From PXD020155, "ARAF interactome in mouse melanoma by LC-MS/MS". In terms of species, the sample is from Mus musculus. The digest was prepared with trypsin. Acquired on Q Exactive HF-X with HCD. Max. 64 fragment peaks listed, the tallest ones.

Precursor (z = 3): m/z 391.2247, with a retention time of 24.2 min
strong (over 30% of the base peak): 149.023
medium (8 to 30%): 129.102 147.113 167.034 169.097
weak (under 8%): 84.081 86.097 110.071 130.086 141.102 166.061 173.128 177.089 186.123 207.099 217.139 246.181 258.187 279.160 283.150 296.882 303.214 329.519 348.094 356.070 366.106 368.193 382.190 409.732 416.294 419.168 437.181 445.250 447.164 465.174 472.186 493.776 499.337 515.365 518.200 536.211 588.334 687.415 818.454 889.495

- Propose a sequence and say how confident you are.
  GKPAMGDVLRK, 99%

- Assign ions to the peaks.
  imm. K-NH3 = 84.081, imm. L/I = 86.097, y1-H2O = 129.102, y1-NH3 = 130.086, y1 = 147.113, b2-NH3 = 169.097, b2 = 186.123, y4++ = 258.187, y2 = 303.214, y9+++ = 329.519, y7++ = 409.732, y3 = 416.294, y8++ = 445.250, PAMGD internal = 472.186, y9++ = 493.776, y4 = 515.365, y6 = 687.415, y7 = 818.454, y8 = 889.495